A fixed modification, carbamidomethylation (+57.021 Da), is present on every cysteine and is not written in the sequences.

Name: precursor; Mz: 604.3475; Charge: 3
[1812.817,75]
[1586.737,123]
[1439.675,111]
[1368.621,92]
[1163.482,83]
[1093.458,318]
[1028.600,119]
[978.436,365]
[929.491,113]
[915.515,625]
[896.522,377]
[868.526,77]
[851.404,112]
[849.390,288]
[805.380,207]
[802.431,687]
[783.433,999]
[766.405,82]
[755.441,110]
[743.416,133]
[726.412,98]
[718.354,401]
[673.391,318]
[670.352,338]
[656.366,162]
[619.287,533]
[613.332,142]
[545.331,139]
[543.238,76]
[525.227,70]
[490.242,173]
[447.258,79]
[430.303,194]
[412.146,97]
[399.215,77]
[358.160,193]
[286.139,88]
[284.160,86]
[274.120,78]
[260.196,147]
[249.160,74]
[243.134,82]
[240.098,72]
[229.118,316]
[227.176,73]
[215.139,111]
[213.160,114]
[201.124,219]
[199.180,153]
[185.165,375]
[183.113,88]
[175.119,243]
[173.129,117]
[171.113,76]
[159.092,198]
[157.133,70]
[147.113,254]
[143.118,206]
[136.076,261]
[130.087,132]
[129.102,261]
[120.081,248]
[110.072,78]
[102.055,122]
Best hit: GIDKQGALLLEQDGIIK, confident
Mods: none
Calculated monoisotopic mass: 1810.0200 Da
Share of listed intensity explained: 44%
Bond coverage: 11 of 16
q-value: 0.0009
Protein match: Bifunctional ligase/repressor BirA (birA, P06709)
Position in protein: 291-307
Neutral mass: 1810.021 Da
Residues whose order the peaks leave open: G1-I2, K4-A7, G14-I15
Peaks accounted for:
[1812.817,75] ?
[1586.737,123] ?
[1439.675,111] ?
[1368.621,92] ?
[1163.482,83] ?
[1093.458,318] ?
[1028.600,119] y(9)
[978.436,365] ?
[929.491,113] ?
[915.515,625] y(8)
[896.522,377] b(9)
[868.526,77] a(9)
[851.404,112] ?
[849.390,288] ?
[805.380,207] ?
[802.431,687] y(7)
[783.433,999] b(8)
[766.405,82] b(8)-NH3
[755.441,110] a(8)
[743.416,133] ?
[726.412,98] ?
[718.354,401] ?
[673.391,318] y(6)
[670.352,338] b(7)
[656.366,162] y(6)-NH3
[619.287,533] ?
[613.332,142] ?
[545.331,139] y(5)
[543.238,76] ?
[525.227,70] ?
[490.242,173] ?
[447.258,79] ?
[430.303,194] y(4)
[412.146,97] ?
[399.215,77] ?
[358.160,193] ?
[286.139,88] b(3)
[284.160,86] ?
[274.120,78] ?
[260.196,147] y(2)
[249.160,74] ?
[243.134,82] ?
[240.098,72] ?
[229.118,316] ?
[227.176,73] ?
[215.139,111] ?
[213.160,114] ?
[201.124,219] ?
[199.180,153] ?
[185.165,375] ?
[183.113,88] ?
[175.119,243] ?
[173.129,117] ?
[171.113,76] b(2)
[159.092,198] ?
[157.133,70] ?
[147.113,254] y(1)
[143.118,206] a(2)
[136.076,261] ?
[130.087,132] y(1)-NH3
[129.102,261] y(1)-H2O
[120.081,248] ?
[110.072,78] ?
[102.055,122] E immonium

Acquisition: Sample origin: Trypanosoma brucei. Sample details: material: cells; time: bloodstream form. Peptides were generated by digestion with trypsin. MS used: Q Exactive. Fragment m/z values are singly charged equivalents where a charge could be assigned, and as recorded otherwise.